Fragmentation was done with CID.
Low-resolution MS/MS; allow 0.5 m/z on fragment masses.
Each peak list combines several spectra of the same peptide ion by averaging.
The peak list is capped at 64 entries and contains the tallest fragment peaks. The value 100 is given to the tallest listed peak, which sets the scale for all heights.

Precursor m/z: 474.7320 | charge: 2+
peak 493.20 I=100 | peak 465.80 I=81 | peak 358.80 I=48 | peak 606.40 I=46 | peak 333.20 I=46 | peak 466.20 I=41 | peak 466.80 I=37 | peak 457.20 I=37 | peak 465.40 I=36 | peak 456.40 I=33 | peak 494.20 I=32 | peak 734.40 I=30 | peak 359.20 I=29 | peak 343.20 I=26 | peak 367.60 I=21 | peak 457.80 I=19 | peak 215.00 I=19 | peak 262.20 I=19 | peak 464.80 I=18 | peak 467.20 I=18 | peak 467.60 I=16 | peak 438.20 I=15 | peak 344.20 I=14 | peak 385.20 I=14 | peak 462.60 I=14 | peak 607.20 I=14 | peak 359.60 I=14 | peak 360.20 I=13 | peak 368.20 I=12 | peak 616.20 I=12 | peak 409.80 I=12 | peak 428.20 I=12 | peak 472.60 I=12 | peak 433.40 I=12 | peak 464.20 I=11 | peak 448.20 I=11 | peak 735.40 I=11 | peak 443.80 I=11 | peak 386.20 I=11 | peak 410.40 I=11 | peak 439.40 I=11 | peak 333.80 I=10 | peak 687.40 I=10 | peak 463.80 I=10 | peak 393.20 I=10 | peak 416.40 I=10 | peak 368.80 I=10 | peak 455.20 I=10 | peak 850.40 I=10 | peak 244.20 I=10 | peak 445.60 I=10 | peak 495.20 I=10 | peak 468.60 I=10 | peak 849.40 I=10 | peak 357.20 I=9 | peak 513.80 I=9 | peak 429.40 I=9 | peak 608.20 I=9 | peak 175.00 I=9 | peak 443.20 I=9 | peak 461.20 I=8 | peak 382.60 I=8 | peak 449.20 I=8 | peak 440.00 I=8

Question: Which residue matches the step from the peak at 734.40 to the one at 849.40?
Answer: Spacing 115.00 -> aspartate (D), residue mass 115.03.

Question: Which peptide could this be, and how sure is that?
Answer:
1. VDQLC(+57.02)ASR (very high)

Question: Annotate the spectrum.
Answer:
| m/z | ion |
|---|---|
| 215.00 | b2 |
| 244.20 | y2-H2O |
| 262.20 | y2 |
| 333.20 | y3 |
| 343.20 | b3 |
| 456.40 | b4 |
| 465.80 | parent-H2O++ |
| 493.20 | y4 |
| 494.20 | y4 iso1 |
| 606.40 | y5 |
| 687.40 | b6 |
| 734.40 | y6 |
| 735.40 | y6 iso1 |
| 849.40 | y7 |

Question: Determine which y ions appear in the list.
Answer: y2, y3, y4, y5, y6 and y7.

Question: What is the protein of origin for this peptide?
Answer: SUMO-activating enzyme subunit 1 (sae1, Q6IQS6), residues 143 to 150.